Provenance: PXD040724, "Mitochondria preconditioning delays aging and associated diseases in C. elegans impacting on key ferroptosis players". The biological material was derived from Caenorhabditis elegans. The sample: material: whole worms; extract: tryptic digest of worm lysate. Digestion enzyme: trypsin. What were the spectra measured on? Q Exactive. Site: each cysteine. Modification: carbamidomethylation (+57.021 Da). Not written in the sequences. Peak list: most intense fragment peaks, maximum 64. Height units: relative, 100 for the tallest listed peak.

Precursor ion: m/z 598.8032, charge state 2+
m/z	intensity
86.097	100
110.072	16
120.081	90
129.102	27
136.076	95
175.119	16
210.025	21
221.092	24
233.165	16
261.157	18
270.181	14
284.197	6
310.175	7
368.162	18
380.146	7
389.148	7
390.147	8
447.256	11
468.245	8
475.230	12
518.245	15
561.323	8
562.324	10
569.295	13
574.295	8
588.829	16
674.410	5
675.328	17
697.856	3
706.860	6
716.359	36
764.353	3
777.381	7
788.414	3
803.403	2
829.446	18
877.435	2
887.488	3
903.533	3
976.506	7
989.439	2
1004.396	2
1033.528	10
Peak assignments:
310.175,y2 +YK
468.245,y4 +GT
569.295,y5 +T
716.359,y6 +F
829.446,y7 +I
976.506,y8 +F
1033.528,y9 +G
221.092,b2 +YG
368.162,b3 +F
129.102,y1-H2O
86.097,imm. L/I
120.081,imm. F
136.076,imm. Y
First choice: YGFIFTGTYK, 99%
Mods: none; Mass error: +0.4 ppm; Taxon: Caenorhabditis elegans; Observed mass: 1195.592 Da